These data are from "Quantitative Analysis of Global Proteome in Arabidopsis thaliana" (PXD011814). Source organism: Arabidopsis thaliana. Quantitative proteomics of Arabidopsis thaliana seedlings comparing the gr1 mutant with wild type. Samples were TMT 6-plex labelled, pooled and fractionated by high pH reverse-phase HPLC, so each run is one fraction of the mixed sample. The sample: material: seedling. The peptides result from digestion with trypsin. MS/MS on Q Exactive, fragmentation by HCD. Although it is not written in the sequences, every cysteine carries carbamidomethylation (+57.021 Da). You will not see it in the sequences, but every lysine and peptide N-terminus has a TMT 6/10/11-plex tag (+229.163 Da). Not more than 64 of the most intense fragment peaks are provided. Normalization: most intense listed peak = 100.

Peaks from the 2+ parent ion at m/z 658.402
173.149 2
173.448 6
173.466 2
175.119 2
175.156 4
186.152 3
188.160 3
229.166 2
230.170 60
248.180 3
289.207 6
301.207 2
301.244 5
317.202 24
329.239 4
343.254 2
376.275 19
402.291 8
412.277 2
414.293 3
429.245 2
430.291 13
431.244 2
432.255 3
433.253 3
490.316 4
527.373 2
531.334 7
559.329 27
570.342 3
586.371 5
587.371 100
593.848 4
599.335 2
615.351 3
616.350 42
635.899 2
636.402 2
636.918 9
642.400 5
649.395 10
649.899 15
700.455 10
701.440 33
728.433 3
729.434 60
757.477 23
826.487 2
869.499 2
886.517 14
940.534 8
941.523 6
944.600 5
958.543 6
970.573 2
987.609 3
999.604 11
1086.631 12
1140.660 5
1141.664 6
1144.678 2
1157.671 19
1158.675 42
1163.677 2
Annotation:
376.275: y1 +K
490.316: y2 +N
587.371: y3 +P
700.455: y4 +L
757.477: y5 +G
886.517: y6 +E
999.604: y7 +L
317.202: b1 +S
559.329: b3 +LE
616.350: b4 +G
729.434: b5 +L
826.487: b6 +P
940.534: b7 +N
570.342: y3-NH3
869.499: y6-NH3
412.277: b2-H2O
289.207: a1
402.291: a2
531.334: a3
701.440: a5
649.395: parent-H2O++
230.170: intact tag
649.899: parent-H2O++ M+1
Rank 1: SLEGLPNK
Reliability: 99%
Could also be: none found
PTMs: only the fixed ones
Elemental formula: C53[13C]8H104N12[15N]2O17
Calculated monoisotopic mass: 1314.7913 Da
Residues the ladder does not order: none